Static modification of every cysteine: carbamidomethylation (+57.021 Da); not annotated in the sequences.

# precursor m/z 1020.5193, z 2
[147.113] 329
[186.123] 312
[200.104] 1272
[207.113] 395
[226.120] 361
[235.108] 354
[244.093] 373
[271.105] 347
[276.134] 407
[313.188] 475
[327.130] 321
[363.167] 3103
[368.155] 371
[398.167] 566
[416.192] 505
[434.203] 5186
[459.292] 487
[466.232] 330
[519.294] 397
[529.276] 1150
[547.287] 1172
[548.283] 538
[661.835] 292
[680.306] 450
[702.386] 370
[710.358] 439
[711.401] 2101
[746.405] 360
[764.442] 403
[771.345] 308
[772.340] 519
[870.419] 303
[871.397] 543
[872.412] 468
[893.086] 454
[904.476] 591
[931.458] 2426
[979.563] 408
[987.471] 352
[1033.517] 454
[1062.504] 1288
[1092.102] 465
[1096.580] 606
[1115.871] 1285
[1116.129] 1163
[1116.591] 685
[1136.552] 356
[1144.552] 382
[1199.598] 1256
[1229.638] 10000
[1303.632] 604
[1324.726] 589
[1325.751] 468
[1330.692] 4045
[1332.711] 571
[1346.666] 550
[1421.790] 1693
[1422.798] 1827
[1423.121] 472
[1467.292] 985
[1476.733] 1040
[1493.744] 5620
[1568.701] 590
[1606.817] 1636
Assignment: SFQAIYTPVESAGTEAQIK
How sure: very high, 99%
Mods: none
Explained intensity: 58%
Taxon: Homo sapiens
Precursor neutral mass: 2039.024 Da
Stretches of unproven order: S1-F2, P8-V9, S11-A12, G13-E15, A16-I18
Marked peaks: y1+ at 147.113, QA internal at 200.104, a2+ at 207.113, b2+ at 235.108, FQ internal at 276.134, QAI internal at 313.188, b3+ at 363.167, b4-H2O+ at 416.192, b4+ at 434.203, y4+ at 459.292, a5+ at 519.294, b5-H2O+ at 529.276, b5+ at 547.287, b6+ at 710.358, y7+ at 746.405, y9+ at 904.476, y10+ at 1033.517, b10+ at 1136.552, y12+ at 1229.638, y13+ at 1330.692, y14-NH3+ at 1476.733, y14+ at 1493.744, y15+ at 1606.817

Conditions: The analysed material came from Homo sapiens. Spectra were acquired by HCD fragmentation.